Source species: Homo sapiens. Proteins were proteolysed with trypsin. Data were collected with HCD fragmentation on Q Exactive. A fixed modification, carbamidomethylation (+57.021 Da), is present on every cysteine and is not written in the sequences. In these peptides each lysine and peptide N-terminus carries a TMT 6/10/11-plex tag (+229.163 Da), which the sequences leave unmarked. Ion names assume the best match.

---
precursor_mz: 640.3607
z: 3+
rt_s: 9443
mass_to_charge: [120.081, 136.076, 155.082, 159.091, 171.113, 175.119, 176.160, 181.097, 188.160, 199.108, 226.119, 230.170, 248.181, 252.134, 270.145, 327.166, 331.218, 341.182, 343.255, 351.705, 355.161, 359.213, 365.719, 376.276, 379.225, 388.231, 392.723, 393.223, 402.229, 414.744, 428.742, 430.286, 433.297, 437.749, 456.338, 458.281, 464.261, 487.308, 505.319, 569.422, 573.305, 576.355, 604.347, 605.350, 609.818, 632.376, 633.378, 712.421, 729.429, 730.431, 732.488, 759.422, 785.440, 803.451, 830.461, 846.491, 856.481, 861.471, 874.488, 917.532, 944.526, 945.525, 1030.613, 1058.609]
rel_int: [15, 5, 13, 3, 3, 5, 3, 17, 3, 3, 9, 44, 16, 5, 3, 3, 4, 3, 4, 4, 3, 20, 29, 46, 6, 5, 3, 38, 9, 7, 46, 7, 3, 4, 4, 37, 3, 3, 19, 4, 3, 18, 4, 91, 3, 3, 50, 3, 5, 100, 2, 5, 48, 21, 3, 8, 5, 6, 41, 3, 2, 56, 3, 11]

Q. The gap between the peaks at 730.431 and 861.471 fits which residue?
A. The distance between the peaks is 131.040, which fits the residue mass of methionine (M), 131.040.

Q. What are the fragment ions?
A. 376.28: y1 +K; 505.32: y2 +E; 576.36: y3 +A; 633.38: y4 +G; 730.43: y5 +P; 365.72: y5(2+); 861.47: y6 +M; 359.21: b1 +E; 458.28: b2 +V; 605.35: b3 +F; 803.45: b5 +PT; 874.49: b6 +A; 945.53: b7 +A; 1058.61: b8 +L; 487.31: y2-H2O; 712.42: y5-H2O; 785.44: b5-H2O; 856.48: b6-H2O; 331.22: a1; 430.29: a2; 846.49: a6; 917.53: a7; 1030.61: a8; 155.08: int(PG); 171.11: int(PT-CO); 181.10: int(PT-H2O); 199.11: int(PT); 226.12: int(PGA); 252.13: int(PTA-H2O); 270.15: int(PTA); 341.18: int(PTAA); 355.16: int(PGAE); 120.08: immonium F; 230.17: whole tag

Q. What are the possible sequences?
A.
  EVFPTAALMPGAEK | 99%

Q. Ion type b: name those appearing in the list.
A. b1, b2, b3, b5, b6, b7 and b8.

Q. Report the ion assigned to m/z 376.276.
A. Assignment for m/z 376.276: y1, i.e. the last residue (K), charge 1+.